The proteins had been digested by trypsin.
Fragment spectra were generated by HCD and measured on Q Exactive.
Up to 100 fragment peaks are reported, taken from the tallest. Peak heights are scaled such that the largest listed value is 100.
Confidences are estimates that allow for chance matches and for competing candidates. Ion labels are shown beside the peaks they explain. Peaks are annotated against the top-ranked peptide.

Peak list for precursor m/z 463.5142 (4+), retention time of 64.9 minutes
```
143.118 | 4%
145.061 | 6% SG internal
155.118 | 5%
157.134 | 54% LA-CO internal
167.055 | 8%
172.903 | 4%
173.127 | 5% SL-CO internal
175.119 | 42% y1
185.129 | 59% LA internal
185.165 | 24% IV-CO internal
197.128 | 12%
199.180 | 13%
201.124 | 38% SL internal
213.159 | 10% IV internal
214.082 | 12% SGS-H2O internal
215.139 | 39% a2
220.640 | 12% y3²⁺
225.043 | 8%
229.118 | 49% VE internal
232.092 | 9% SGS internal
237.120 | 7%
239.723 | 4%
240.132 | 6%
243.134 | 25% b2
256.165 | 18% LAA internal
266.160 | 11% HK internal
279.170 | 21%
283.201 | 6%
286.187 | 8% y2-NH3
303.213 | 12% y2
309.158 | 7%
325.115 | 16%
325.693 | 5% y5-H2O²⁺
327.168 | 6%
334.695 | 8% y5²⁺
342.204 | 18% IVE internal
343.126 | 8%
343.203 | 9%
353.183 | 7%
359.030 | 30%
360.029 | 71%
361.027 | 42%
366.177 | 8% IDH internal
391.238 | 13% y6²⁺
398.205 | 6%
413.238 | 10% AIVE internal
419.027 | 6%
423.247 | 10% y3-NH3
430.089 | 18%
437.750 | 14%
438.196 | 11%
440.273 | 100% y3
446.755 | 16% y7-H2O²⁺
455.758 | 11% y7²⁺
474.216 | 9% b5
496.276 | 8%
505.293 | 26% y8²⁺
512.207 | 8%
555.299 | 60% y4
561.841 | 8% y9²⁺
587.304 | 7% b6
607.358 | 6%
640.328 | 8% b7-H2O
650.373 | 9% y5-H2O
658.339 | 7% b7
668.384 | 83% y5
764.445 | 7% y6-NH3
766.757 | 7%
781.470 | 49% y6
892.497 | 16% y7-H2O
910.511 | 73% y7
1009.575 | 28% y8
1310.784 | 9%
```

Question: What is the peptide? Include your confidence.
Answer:
1. LESGSLAAIVEIIDHKR [0.99]